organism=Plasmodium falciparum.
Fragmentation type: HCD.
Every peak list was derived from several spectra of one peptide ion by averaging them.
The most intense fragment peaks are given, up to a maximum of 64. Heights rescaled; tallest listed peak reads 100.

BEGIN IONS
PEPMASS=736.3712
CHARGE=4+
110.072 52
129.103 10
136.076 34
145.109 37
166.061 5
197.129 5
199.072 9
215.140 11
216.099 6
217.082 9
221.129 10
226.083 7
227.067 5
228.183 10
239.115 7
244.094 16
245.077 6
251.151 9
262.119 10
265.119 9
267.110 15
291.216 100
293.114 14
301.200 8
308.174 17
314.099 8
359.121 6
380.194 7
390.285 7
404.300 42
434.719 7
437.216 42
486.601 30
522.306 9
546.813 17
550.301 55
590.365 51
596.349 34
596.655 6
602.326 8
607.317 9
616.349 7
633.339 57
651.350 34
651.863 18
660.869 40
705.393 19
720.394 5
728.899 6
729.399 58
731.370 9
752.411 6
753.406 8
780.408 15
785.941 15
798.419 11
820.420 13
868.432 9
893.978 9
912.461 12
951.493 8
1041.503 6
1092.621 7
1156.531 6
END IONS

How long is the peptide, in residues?
21 residues.

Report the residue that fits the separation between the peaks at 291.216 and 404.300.
That is a gap of 113.084, so it matches leucine or isoleucine (L/I) (residue mass 113.084).

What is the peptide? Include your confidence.
  [iTRAQ4plex]-YELTFNEDSEIHEVK[iTRAQ4plex]DDGEIK[iTRAQ4plex]: 0.99

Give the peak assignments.
110.072: imm. H
136.076: imm. Y
145.109: tag ion
197.129: internal LT-H2O
199.072: internal SE-H2O
215.140: internal LT
216.099: internal NE-CO
217.082: internal SE
226.083: internal NE-H2O
227.067: internal ED-H2O
239.115: internal HE-CO
244.094: internal NE
245.077: internal ED
251.151: internal IH
262.119: internal FN
267.110: internal HE
291.216: y1
308.174: b1
359.121: internal NED
380.194: internal EIH
404.300: y2
437.216: b2
486.601: y10(3+)
522.306: a3
546.813: y7(2+)
550.301: b3
590.365: y4
596.349: y8(2+)
602.326: internal VK[iTRAQ4plex]DD
616.349: internal EVK[iTRAQ4plex]D
633.339: b4-H2O
651.350: b4
651.863: y9-H2O(2+)
660.869: y9(2+)
705.393: y5
720.394: y10-H2O(2+)
729.399: y10(2+)
780.408: b5-H2O
785.941: y11(2+)
798.419: b5
820.420: y6
893.978: y13(2+)
912.461: b6
951.493: y14(2+)
1041.503: b7
1092.621: y7
1156.531: b8

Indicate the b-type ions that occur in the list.
b1, b2, b3, b4, b5, b6, b7 and b8.

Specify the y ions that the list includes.
y1, y2, y4, y5, y6, y7, y8, y9, y10, y11, y13 and y14.

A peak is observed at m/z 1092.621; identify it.
m/z 1092.621 is identified as y7, representing the last 7 residues (KDDGEIK), charge 1+.